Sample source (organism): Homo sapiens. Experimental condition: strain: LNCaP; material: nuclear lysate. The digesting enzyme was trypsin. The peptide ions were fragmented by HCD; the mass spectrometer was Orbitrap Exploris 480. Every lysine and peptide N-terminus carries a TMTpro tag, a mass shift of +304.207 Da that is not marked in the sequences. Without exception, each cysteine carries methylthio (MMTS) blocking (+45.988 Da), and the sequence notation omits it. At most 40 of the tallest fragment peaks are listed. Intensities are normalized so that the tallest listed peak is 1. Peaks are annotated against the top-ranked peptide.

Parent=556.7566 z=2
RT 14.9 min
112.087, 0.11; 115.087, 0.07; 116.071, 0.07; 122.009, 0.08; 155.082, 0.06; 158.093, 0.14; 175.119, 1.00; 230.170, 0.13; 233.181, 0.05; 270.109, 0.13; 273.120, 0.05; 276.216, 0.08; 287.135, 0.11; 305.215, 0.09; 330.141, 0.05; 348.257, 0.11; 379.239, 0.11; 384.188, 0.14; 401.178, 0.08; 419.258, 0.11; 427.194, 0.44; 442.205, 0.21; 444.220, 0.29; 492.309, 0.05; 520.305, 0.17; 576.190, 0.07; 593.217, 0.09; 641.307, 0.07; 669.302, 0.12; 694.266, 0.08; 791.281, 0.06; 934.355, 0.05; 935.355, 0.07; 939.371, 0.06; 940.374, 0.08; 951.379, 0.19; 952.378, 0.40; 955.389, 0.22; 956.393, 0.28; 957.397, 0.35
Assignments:
112.087 → immonium R-17
155.082 → PG internal
158.093 → y1-17
175.119 → y1
270.109 → PGD internal
273.120 → y2-17
305.215 → whole tag
330.141 → y3-17
419.258 → b1
427.194 → y4-17
444.220 → y4
492.309 → a2
520.305 → b2
576.190 → y5-17
593.217 → y5
641.307 → a3
669.302 → b3
694.266 → y6
ID: NTCPGDR (0.95)
Modifications: only the fixed ones
Molecular formula: C37[13C]7H74N12[15N]2O15S2
Mass error: -8.0 ppm
Bond coverage: 4 of 6
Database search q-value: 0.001
Measured neutral mass: 1111.499 Da
Residues whose order the peaks leave open: P4-D6